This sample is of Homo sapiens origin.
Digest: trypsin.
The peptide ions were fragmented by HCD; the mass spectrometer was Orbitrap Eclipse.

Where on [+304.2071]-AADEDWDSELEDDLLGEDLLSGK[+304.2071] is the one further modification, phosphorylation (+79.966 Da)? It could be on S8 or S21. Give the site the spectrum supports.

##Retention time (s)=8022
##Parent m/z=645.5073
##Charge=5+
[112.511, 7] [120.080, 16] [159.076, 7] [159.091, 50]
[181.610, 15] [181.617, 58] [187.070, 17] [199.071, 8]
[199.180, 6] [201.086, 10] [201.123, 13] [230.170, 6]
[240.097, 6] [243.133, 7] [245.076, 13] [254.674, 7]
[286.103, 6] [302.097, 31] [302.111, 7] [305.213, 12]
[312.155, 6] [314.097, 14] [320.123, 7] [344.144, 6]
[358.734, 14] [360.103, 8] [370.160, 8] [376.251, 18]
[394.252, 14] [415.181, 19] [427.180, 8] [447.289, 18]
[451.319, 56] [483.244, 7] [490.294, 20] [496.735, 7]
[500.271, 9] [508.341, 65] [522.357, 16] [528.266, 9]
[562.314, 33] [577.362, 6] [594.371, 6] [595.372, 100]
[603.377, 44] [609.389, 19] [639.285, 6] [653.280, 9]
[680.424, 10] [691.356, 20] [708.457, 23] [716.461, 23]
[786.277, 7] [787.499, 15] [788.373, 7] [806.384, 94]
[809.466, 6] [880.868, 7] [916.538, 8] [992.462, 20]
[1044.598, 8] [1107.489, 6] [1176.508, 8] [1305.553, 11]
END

The modified site is S8, giving [+304.2071]-AADEDWDS[+79.9663]ELEDDLLGEDLLSGK[+304.2071]. y3 at 595.372 and y4 at 708.457 can be explained by S8 but not by S21.

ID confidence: confident
Peaks accounted for:
451.319,y1
508.341,y2
254.674,y2++
595.372,y3
708.457,y4
376.251,b1
447.289,b2
562.314,b3
691.356,b4
806.384,b5
992.462,b6
1107.489,b7
577.362,y3-H2O
788.373,b5-H2O
1176.508,b8-H3PO4
1305.553,b9-H3PO4
159.076,internal-AD-CO
187.070,internal-AD
201.123,internal-LS
243.133,internal-EL
245.076,internal-DE
302.097,internal-GED
302.111,internal-DW
344.144,internal-DDL
360.103,internal-DED
415.181,internal-LGED
159.091,imm W
305.213,cleaved tag